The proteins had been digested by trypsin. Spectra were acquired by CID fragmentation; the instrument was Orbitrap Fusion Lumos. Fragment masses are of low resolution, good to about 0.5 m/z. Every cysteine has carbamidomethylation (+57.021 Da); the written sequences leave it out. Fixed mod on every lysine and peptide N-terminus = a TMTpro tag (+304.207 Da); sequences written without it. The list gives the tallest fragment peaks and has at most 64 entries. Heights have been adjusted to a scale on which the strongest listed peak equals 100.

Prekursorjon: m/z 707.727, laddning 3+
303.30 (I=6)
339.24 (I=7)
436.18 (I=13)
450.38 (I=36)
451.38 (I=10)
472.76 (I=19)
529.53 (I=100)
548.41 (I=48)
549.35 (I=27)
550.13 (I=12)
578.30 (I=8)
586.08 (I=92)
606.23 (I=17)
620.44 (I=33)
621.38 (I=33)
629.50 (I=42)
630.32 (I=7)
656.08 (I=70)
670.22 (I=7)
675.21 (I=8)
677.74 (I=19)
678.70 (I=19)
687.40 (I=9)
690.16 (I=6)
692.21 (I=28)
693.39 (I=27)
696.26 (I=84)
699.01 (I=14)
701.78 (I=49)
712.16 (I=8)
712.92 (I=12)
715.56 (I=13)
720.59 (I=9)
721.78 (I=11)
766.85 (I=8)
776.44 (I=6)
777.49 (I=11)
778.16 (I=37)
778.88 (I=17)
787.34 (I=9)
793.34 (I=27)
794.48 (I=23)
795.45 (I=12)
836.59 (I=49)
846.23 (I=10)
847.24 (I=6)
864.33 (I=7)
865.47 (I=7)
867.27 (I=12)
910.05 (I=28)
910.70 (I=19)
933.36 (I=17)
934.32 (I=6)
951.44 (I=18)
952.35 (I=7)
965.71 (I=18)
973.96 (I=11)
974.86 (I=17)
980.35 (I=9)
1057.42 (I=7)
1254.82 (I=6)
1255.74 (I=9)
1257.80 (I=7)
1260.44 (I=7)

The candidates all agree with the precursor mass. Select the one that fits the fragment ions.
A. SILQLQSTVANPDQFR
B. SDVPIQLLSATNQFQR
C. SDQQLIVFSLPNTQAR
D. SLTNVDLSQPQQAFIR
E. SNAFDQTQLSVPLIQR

SDVPIQLLSATNQFQR, candidate B. Per candidate, the matched b and y ions number 4 for A, 11 for B, 1 for C, 5 for D and 5 for E.

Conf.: 99%
Annotation: y2+ = 303.30; y3+ = 450.38; y5+ = 692.21; y6+ = 793.34; y7+ = 864.33; y8+ = 951.44; y15++ = 865.47; b3+ = 606.23; b7+ = 1057.42; b7++ = 529.53; b8++ = 586.08; b9+ = 1257.80; b9++ = 629.50; b11++ = 715.56; b13++ = 836.59; b14++ = 910.05; b15++ = 973.96; y6-NH3+ = 776.44; b9-H2O++ = 620.44; b10-H2O++ = 656.08; precursor-H2O+++ = 701.78; y3+ M+1 = 451.38; y8+ M+1 = 952.35